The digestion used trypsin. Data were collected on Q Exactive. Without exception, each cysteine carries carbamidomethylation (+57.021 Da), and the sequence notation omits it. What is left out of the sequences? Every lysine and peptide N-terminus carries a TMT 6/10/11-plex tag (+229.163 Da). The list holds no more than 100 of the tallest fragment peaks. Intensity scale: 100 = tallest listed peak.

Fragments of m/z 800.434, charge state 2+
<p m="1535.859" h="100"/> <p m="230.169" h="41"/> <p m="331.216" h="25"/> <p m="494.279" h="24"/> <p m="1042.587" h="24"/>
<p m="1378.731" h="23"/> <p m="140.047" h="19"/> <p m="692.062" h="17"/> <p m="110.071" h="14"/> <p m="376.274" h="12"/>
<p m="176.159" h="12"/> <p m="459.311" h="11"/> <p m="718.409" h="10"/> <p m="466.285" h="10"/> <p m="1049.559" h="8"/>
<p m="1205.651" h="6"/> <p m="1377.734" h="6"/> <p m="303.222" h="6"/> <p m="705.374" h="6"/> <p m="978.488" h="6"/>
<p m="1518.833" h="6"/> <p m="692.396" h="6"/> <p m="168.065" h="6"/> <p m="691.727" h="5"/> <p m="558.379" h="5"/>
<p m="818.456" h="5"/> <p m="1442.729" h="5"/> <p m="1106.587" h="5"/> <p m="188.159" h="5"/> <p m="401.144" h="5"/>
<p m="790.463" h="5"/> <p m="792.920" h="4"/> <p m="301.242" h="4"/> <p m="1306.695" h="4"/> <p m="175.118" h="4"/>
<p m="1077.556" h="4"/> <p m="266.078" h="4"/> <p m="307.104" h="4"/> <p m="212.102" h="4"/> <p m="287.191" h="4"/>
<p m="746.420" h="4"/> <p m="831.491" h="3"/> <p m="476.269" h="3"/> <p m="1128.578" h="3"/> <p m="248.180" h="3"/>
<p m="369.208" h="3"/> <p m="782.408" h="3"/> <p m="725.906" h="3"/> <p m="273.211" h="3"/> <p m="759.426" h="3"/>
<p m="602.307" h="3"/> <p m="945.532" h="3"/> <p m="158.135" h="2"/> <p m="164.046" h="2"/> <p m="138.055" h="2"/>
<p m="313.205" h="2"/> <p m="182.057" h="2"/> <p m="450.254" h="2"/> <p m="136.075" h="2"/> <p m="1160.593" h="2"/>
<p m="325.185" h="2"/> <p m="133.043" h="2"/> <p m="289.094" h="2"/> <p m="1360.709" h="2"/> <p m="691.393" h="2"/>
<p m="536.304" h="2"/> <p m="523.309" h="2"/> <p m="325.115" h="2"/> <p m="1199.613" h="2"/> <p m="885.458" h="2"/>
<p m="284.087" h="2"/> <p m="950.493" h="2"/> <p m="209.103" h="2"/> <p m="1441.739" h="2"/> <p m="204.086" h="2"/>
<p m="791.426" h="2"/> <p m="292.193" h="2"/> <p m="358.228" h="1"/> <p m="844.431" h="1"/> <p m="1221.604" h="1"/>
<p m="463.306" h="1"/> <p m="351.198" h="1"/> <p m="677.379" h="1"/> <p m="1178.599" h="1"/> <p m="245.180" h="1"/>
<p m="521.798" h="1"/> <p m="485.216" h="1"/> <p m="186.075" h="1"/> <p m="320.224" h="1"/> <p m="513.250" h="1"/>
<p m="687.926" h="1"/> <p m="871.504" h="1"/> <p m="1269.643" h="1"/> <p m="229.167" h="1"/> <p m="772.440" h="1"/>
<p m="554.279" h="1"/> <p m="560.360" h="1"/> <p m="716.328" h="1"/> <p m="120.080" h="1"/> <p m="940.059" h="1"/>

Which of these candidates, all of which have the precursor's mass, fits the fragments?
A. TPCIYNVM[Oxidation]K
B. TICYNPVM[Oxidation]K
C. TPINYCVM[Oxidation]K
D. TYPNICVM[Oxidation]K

Choice D (TYPNICVM[Oxidation]K). Matched b and y ion counts: 7 for A, 6 for B, 8 for C and 11 for D.

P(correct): 99%
Ion assignments: 376.274 (y1+), 523.309 (y2+), 782.408 (y4+), 1106.587 (y7+), 1269.643 (y8+), 331.216 (b1+), 494.279 (b2+), 705.374 (b4+), 818.456 (b5+), 978.488 (b6+), 1077.556 (b7+), 459.311 (y2-CH4SO+), 558.379 (y3-CH4SO+), 718.409 (y4-CH4SO+), 831.491 (y5-CH4SO+), 945.532 (y6-CH4SO+), 1042.587 (y7-CH4SO+), 1205.651 (y8-CH4SO+), 476.269 (b2-H2O+), 1160.593 (b8-CH4SO+), 303.222 (a1+), 466.285 (a2+), 677.379 (a4+), 790.463 (a5+), 950.493 (a6+), 1049.559 (a7+), 791.426 (prec-H2O++), 133.043 (imm. C(cam)), 136.075 (imm. Y), 230.169 (tag ion)